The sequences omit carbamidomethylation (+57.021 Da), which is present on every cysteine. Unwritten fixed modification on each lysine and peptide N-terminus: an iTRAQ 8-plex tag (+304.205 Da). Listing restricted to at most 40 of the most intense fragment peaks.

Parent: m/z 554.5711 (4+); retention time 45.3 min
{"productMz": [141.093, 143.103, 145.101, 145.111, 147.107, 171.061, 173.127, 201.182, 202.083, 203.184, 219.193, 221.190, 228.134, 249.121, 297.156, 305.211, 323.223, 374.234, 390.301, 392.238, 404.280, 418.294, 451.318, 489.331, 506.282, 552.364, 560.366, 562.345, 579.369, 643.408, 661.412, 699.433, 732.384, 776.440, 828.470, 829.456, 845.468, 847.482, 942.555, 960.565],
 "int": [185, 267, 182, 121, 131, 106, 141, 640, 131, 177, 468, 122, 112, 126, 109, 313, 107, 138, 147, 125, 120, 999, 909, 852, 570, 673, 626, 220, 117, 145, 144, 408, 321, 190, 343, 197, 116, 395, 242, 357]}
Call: SNPELTTLFESIQK, 90%
Mods: only the fixed ones
Molecular formula: C85[13C]14H163N23[15N]2O31
Calculated monoisotopic mass: 2214.2357 Da
Intensity explained: 23%
Bonds covered: 6 of 13
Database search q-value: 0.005
Species: Mus musculus
Neutral mass: 2214.255 Da
Order taken from the database: P3-E4, T6-I12
Assignments: cleaved tag 305.211, b1 392.238, y1 451.318, b2 506.282, y2-NH3 562.345, y2 579.369, b4 732.384, b5 845.468

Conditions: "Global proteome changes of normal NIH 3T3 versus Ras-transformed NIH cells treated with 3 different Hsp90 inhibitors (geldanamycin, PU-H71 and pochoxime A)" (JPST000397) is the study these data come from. The sample under study is from Mus musculus. Sample conditions: material: cultured fibroblast cells; time: 24 h treatment; medium: DMEM with 10% fetal bovine serum; mixed in run: normal NIH-3T3 and Ras-transformed NIH-3T3 cells treated with vehicle (DMSO), geldanamycin, PU-H71 or pochoxime A. Digest: trypsin. Instrument | TripleTOF 5600.